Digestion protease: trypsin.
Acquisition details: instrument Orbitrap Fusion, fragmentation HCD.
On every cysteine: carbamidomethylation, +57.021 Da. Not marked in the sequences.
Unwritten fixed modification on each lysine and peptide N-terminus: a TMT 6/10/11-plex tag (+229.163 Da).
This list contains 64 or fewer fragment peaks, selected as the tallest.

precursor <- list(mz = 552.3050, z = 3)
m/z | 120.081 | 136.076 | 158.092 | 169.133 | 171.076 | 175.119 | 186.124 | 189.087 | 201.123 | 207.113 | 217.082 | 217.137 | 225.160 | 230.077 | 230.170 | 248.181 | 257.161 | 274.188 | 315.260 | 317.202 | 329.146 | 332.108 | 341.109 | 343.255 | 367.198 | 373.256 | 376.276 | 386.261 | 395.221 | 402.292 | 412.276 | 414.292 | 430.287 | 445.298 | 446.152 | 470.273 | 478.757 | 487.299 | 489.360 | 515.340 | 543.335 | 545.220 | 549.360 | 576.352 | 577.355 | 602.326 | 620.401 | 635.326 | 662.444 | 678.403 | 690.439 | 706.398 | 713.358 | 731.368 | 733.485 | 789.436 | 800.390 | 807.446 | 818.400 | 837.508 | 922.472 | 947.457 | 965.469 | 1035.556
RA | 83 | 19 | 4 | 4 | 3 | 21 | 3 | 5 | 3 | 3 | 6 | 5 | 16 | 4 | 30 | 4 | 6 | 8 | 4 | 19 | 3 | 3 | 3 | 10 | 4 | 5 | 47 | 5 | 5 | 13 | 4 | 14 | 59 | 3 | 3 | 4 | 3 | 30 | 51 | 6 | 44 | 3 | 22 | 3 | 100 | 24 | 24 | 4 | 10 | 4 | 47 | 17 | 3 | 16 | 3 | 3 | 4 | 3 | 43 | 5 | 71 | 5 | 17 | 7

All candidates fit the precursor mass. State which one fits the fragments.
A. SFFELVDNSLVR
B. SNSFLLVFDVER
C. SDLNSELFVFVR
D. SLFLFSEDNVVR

It's D: SLFLFSEDNVVR.

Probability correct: 0.99
Ion assignments: imm. F = 120.081; y1-NH3 = 158.092; y1 = 175.119; int(SE-CO) = 189.087; int(SE) = 217.082; int(DN) = 230.077; cleaved tag = 230.170; y2-NH3 = 257.161; y2 = 274.188; b1 = 317.202; int(DNV) = 329.146; int(SED) = 332.108; y3 = 373.256; a2 = 402.292; b2-H2O = 412.276; b2 = 430.287; int(SEDN) = 446.152; y4-NH3 = 470.273; y4 = 487.299; a3 = 549.360; b3 = 577.355; y5 = 602.326; a4 = 662.444; b4 = 690.439; y6-H2O = 713.358; y6 = 731.368; y7-H2O = 800.390; y7 = 818.400; b5 = 837.508; y8-H2O = 947.457; y8 = 965.469